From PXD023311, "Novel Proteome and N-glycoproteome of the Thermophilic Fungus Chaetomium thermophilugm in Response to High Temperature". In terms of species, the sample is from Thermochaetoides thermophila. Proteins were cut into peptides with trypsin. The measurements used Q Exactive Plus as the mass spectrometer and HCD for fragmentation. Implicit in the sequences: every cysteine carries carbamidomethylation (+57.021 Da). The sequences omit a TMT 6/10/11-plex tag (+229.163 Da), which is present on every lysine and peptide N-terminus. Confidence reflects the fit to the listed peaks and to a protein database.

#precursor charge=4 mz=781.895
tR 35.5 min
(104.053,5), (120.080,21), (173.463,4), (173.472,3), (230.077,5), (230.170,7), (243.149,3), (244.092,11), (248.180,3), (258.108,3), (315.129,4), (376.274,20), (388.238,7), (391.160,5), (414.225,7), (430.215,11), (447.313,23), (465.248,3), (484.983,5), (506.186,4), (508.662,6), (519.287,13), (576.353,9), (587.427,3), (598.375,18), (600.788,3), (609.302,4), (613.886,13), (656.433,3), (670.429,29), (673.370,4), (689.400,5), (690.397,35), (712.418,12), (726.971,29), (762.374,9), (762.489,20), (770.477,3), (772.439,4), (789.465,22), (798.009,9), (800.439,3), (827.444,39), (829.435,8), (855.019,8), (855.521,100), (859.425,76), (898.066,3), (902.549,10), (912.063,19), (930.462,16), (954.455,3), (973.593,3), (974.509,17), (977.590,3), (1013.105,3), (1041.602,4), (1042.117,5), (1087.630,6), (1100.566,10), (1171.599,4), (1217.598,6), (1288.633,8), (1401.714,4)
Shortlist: {"TGPLNDFQDALFDNEMNALVNEAK": "secure"}
Mods: only the fixed ones
Intensity explained: 38%
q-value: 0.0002
Taxon: Chaetomium thermophilum
Measured neutral mass: 3123.551 Da
Fragment matches:
m/z 376.274: y1
m/z 447.313: y2
m/z 576.353: y3
m/z 690.397: y4
m/z 789.465: y5
m/z 902.549: y6
m/z 973.593: y7
m/z 1087.630: y8
m/z 388.238: b2
m/z 598.375: b4
m/z 712.418: b5
m/z 827.444: b6
m/z 974.509: b7
m/z 1217.598: b9
m/z 1288.633: b10
m/z 1401.714: b11
m/z 673.370: y4-NH3
m/z 772.439: y5-NH3
m/z 315.129: internal QDA
m/z 391.160: internal DFQ
m/z 506.186: internal DFQD
m/z 104.053: imm M
m/z 120.080: imm F
m/z 230.170: tag ion